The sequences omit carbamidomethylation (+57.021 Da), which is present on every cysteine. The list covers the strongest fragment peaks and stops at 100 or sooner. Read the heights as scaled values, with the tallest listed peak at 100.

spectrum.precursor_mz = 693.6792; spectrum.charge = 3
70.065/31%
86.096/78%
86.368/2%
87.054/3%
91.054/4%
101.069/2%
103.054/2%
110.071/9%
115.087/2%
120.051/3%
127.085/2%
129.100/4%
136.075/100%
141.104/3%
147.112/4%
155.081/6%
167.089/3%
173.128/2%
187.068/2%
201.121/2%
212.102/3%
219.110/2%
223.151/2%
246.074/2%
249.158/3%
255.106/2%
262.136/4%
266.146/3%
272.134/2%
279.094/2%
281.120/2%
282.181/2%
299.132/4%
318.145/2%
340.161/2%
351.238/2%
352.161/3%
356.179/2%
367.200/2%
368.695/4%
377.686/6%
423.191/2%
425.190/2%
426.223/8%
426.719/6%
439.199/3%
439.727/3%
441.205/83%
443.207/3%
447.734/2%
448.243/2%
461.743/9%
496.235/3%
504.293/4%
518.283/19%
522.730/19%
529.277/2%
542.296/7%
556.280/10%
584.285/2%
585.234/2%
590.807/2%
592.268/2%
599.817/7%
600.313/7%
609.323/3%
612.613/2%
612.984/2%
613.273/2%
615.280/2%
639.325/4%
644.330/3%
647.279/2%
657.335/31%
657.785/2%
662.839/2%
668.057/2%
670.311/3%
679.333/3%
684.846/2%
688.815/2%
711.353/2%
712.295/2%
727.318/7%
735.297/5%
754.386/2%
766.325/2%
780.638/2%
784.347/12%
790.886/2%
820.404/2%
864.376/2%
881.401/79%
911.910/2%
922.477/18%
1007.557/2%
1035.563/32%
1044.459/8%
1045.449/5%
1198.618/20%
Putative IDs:
1. SAFHLTPPAIYPGGSSAYDK, probability 0.99
PTMs: none
Chemical formula: C96H139N23O29
Backbone bonds with an ion: 14 of 19
From protein: ABC transporter substrate-binding protein (dppA, I3R0P6)
Location: 385-404
Organism: Haloferax mediterranei
Observed mass: 2078.016 Da
Residues whose order the peaks leave open: S1-H4, A17-Y18
Matched peaks: 136.075: Imm-Y | 441.205: y9++ | 881.401: y9+ | 86.096: Imm-L/I | 1035.563: b10+ | 657.335: b6+ | 70.065: Imm-P | 1198.618: b11+ | 522.730: y10++ | 518.283: b10++ | 922.477: b9+ | 784.347: y8+ | 556.280: b5+ | 110.071: Imm-H | 461.743: b9++ | 1044.459: y10+ | 426.223: b8++ | 727.318: y7+ | 600.313: b11++ isotope | 599.817: b11++ | 542.296: int(PPAIY) | 155.081: int(PG) | 262.136: y2+ | 147.112: y1+ | 299.132: int(PGGS) | 639.325: b6-H2O+ | 368.695: b7-H2O++ | 496.235: y4+ | 212.102: int(PGG) | 443.207: b4+ | 670.311: y6+ | 318.145: int(YPG) | 127.085: int(PG-CO) | 282.181: int(PAI) | 766.325: y8-H2O+ | 754.386: b7+ | 864.376: y9-NH3+ | 219.110: int(AF) | 590.807: b11-H2O++ | 425.190: b4-H2O+

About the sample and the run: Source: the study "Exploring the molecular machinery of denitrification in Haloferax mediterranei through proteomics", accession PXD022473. The sample derives from Haloferax mediterranei ATCC 33500. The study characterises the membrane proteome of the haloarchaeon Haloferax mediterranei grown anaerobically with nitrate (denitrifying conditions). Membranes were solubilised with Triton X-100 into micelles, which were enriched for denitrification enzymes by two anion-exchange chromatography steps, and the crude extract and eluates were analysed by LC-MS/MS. Recorded for this sample: strain: R-4 (ATCC 33500); material: membrane fraction (detergent micelles); genotype: wild type; treatment: anaerobic with 50 mM nitrate (denitrifying); time: 6 days anaerobic incubation; medium: 20% salt water with 0.5% yeast extract; extract: Triton X-100 solubilised membrane proteins; method: reversed-phase peptide LC, positive ESI QTOF, Auto MS/MS. Peptides were produced with trypsin as the protease. Peptides were fragmented with CID.